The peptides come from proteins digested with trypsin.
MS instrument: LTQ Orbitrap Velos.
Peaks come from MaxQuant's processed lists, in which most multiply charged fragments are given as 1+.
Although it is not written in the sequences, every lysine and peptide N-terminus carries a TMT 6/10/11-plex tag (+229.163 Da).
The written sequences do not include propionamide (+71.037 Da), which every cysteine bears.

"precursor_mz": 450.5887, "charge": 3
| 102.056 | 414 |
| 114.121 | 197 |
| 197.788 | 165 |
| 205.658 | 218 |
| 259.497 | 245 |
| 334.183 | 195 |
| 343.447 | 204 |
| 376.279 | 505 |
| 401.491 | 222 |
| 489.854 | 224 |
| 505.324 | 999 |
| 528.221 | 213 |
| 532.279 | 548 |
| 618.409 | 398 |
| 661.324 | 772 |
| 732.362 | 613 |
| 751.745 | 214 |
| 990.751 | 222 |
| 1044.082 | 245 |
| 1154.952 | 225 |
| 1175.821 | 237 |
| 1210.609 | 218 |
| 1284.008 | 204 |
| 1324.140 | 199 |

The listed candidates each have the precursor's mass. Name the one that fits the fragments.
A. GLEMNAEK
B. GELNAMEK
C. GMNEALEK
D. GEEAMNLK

Answer C: GMNEALEK. Matches among the b and y ions: 3 for A, 3 for B, 6 for C and 2 for D.

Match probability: 0.99
Peak assignments: 102.056 = E immonium; 376.279 = y1; 505.324 = y2; 532.279 = b3; 618.409 = y3; 661.324 = b4; 732.362 = b5